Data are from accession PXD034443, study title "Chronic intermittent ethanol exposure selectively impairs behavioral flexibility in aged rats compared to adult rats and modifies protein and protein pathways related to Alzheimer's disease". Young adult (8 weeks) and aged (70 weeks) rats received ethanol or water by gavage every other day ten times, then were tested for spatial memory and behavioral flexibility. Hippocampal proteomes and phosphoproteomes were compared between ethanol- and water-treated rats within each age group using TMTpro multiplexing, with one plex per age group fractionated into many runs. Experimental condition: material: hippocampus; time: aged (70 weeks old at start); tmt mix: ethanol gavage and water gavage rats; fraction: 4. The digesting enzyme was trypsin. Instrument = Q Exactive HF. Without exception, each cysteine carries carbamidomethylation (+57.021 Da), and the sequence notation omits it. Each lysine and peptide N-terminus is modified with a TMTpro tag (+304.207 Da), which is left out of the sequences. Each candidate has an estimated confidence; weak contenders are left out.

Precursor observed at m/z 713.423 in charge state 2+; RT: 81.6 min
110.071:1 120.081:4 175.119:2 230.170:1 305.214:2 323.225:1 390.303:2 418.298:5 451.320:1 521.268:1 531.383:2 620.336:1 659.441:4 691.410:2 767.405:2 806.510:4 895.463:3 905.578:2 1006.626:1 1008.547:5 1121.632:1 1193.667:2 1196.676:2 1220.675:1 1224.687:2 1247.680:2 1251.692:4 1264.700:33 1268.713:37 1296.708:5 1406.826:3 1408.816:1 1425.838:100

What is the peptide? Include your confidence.
LLQFVTGTSR
ID confidence: highly likely, 90%
Other contenders: LLQFVTGSTR, less likely, 10%
The fragments do not clearly separate these candidates.

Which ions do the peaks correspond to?
imm(F) (120.081) | y1 (175.119) | tag ion (305.214) | a1 (390.303) | b1 (418.298) | y5 (521.268) | b2 (531.383) | y6 (620.336) | b3 (659.441) | y7 (767.405) | b4 (806.510) | y8 (895.463) | b5 (905.578) | b6 (1006.626) | y9 (1008.547) | p (1425.838)

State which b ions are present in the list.
b1, b2, b3, b4, b5 and b6.